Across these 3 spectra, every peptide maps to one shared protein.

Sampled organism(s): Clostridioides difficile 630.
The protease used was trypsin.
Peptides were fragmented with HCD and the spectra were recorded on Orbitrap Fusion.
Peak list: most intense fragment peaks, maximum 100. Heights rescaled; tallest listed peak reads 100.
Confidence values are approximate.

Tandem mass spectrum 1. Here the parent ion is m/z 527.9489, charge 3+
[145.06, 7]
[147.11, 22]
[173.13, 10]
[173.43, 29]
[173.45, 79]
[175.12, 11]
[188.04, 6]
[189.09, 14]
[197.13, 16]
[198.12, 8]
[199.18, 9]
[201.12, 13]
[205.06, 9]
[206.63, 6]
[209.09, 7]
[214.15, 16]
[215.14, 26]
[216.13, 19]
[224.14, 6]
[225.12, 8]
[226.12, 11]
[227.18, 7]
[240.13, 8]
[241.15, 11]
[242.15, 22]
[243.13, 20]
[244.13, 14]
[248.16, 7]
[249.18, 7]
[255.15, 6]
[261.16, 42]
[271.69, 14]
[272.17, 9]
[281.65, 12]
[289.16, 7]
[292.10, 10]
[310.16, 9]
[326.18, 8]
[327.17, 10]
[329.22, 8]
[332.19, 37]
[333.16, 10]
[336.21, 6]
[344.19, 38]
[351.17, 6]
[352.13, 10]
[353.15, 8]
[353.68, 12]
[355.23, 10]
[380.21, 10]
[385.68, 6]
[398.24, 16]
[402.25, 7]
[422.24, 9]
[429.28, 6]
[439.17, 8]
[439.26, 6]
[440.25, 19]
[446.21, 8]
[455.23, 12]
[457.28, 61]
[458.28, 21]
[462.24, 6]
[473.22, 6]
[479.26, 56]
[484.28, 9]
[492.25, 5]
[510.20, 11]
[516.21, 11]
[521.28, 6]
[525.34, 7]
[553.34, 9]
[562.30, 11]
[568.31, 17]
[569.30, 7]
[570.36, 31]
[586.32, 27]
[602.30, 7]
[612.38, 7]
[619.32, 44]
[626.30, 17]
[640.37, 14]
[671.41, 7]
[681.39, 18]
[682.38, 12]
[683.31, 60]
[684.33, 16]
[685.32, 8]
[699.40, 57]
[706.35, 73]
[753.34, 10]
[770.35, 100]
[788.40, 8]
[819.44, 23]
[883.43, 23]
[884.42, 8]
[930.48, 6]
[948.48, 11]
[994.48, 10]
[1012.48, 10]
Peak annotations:
y1 147.11
y2 261.16
y3 332.19
y4 479.26
y4²⁺ 240.13
y5 626.30
y6 683.31
y7 770.35
y7²⁺ 385.68
y8 883.43
y9 1012.48
b2 216.13
b3 344.19
b4 457.28
b5 570.36
b6 699.40
y2-NH3 244.13
y4-NH3 462.24
y5-CH4SO 562.30
y6-CH4SO 619.32
y7-CH4SO 706.35
y7-CH4SO²⁺ 353.68
y8-CH4SO 819.44
y9-CH4SO 948.48
y9-H2O 994.48
b2-H2O 198.12
b3-H2O 326.18
b3-NH3 327.17
b4-H2O 439.26
b4-NH3 440.25
b5-NH3 553.34
b6-H2O 681.39
b6-NH3 682.38
b7-NH3²⁺ 398.24
a4 429.28
a6 671.41
internal SG 145.06
internal LS-CO 173.13
internal IL-CO 199.18
internal LS 201.12
internal GM(+15.99) 205.06
internal QI-CO 214.15
internal LE-CO 215.14
internal LE-H2O 225.12
internal IL 227.18
internal QI 242.15
internal LE 243.13
internal SGM(+15.99) 292.10
internal FAN 333.16
internal GM(+15.99)F 352.13
internal QIL 355.23
internal QILE 484.28
Candidate: SKQILELSGM(+15.99)FANK - 99%

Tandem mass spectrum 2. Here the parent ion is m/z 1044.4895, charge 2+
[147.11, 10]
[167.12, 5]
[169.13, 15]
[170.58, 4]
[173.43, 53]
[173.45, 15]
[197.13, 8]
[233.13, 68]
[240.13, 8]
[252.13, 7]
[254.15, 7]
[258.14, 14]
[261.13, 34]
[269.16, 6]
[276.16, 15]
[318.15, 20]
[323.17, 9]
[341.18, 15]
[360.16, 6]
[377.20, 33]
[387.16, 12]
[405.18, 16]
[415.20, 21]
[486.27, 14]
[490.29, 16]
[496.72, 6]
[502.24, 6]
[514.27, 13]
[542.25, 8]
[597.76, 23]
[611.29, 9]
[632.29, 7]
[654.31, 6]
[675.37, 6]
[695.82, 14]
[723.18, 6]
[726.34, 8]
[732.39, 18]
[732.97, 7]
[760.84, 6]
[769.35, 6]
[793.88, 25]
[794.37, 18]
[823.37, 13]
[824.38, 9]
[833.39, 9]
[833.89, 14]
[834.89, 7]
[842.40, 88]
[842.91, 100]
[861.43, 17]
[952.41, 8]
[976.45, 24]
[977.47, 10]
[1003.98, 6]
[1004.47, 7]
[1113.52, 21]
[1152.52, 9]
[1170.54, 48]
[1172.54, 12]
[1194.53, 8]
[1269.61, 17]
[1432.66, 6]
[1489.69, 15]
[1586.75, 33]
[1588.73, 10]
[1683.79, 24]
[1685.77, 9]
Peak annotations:
y1 147.11
y2 276.16
y3 377.20
y4 490.29
y6 675.37
y7 732.39
y8 861.43
y9 976.45
y10 1113.52
y11 1170.54
y12 1269.61
y13 1432.66
y14 1489.69
y15 1586.75
y15²⁺ 793.88
y16 1683.79
y16²⁺ 842.40
b2 261.13
b3 318.15
b4 405.18
b5 502.24
y2-H2O 258.14
y11-H2O 1152.52
y16-H2O²⁺ 833.39
y16-NH3²⁺ 833.89
b2-CH4SO 197.13
b3-CH4SO 254.15
b4-CH4SO 341.18
b4-H2O 387.16
a2 233.13
internal PPG 252.13
internal PPGY 415.20
internal PPGYV 514.27
y16²⁺ M+1 842.91
Candidate: M(+15.99)IGSPPGYVGHDEGGQLTEK - 99%

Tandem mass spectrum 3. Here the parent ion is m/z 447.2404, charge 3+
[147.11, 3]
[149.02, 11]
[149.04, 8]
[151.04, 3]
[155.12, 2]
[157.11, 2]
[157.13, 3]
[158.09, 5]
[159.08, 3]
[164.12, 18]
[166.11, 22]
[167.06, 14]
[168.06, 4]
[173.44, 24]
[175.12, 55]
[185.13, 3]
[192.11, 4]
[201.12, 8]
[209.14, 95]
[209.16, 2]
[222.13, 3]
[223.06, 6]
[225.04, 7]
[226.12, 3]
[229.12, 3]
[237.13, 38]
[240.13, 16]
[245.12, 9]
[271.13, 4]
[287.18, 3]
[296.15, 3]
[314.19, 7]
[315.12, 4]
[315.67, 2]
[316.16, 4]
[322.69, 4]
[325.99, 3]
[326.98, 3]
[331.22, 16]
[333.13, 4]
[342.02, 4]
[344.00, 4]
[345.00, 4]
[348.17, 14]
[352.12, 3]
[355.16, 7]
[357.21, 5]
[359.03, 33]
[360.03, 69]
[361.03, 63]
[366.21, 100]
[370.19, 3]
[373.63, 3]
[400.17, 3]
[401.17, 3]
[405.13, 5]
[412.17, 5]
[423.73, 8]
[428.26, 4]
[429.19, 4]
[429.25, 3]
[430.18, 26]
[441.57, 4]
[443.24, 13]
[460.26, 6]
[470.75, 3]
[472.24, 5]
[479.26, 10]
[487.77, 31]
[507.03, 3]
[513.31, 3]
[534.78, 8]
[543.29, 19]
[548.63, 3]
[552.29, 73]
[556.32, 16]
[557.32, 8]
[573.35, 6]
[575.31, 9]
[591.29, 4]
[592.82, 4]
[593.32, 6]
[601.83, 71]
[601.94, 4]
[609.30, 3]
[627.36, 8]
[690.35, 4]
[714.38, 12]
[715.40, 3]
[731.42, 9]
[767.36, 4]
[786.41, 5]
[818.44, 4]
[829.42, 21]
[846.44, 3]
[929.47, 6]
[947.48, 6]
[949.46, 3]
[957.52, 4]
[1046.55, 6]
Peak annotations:
y1 175.12
y2 331.22
y2²⁺ 166.11
y3 460.26
y4 573.35
y4²⁺ 287.18
y5²⁺ 322.69
y6 731.42
y6²⁺ 366.21
y7 846.44
y7²⁺ 423.73
y8²⁺ 487.77
y9²⁺ 552.29
y10²⁺ 601.83
b2 237.13
b5 609.30
b7 767.36
y1-H2O 157.11
y1-NH3 158.09
y2-NH3 314.19
y3-NH3 443.24
y4-NH3 556.32
y5-NH3 627.36
y6-NH3 714.38
y6-H2O²⁺ 357.21
y7-NH3 829.42
y8-NH3 957.52
y8-NH3²⁺ 479.26
y9-H2O²⁺ 543.29
y10-H2O²⁺ 592.82
y10-NH3²⁺ 593.32
b3-H2O 348.17
b5-H2O 591.29
b5-H2O²⁺ 296.15
a2 209.14
precursor-NH3³⁺ 441.57
internal AL-CO 157.13
internal SA 159.08
internal AL 185.13
internal VE-CO 201.12
internal VE 229.12
internal VEKD 472.24
Candidate: HVEKDSALERR - 99%

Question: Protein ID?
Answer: Class III stress response-related ATPase, AAA+ superfamily (clpC, Q18CA9).

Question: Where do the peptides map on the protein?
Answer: SKQILELSGMFANK (84-97), HVEKDSALERR (329-339), MIGSPPGYVGHDEGGQLTEK (591-610).

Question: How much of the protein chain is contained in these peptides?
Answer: They account for 45 of the protein's 815 residues (6%).